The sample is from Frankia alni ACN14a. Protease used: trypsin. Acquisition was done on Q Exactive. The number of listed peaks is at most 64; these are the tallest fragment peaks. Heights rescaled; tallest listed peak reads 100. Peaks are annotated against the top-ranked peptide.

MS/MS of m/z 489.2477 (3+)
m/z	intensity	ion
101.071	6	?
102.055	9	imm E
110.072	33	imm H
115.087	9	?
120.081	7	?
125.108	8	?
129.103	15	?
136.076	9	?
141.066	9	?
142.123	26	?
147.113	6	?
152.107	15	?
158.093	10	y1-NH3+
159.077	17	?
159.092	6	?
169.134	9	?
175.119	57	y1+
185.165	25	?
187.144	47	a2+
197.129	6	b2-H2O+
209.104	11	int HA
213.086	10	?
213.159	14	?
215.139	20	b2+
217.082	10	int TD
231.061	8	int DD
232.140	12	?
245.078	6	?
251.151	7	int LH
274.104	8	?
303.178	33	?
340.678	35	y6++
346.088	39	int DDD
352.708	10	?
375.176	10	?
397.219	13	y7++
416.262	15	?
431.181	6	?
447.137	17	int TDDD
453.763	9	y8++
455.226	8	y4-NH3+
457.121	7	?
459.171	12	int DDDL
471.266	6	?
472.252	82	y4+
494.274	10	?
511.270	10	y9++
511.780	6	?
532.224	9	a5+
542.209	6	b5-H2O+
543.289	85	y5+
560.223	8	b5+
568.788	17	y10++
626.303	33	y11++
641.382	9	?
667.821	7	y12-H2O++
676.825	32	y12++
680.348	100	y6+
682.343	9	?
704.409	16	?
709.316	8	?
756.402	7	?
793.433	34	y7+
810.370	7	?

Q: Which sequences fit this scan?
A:
* LTDDDLLHAPAER: near certain

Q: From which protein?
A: Methionyl-tRNA formyltransferase (fmt, Q0RF89), residues 305 to 317.

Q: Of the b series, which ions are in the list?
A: b2 and b5.